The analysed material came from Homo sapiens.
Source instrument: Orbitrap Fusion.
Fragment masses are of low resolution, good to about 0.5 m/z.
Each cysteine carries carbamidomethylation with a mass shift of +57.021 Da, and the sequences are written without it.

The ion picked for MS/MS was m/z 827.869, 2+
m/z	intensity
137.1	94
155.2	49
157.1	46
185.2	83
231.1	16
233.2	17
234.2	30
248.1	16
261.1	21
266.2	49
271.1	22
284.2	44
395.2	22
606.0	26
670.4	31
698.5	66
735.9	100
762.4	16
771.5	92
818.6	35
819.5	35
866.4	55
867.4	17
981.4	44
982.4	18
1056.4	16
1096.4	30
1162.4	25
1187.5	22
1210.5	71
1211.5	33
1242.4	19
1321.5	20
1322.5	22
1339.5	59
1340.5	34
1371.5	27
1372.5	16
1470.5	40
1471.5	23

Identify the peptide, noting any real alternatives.
IAMENDDGR[Label:13C(6)15N(4)]TEEEK[Label:13C(6)15N(2)] (prob. 99%)

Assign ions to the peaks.
  137.1 y1-H2O
  155.2 y1
  157.1 a2
  185.2 b2
  266.2 y2-H2O
  284.2 y2
  395.2 y3-H2O
  606.0 y10^2+
  670.4 y11^2+
  735.9 y12^2+
  762.4 y13-H2O^2+
  771.5 y13^2+
  818.6 parent-H2O^2+
  866.4 y7
  867.4 y7 isotope
  981.4 y8
  982.4 y8 isotope
  1096.4 y9
  1210.5 y10
  1211.5 y10 isotope
  1242.4 b11
  1321.5 y11-H2O
  1322.5 y11-NH3
  1339.5 y11
  1340.5 y11 isotope
  1371.5 b12
  1372.5 b12 isotope
  1470.5 y12
  1471.5 y12 isotope

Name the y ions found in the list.
y1, y2, y7, y8, y9, y10, y11, y12 and y13.

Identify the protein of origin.
Ataxin-2-like protein (ATXN2L, Q8WWM7), residues 313 to 326.

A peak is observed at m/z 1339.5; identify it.
m/z 1339.5 is identified as y11, representing the last 11 residues (ENDDGRTEEEK), charge 1+.

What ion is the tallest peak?
The ion y12^2+ accounts for m/z 735.9: the last 12 residues (MENDDGRTEEEK), charge 2+.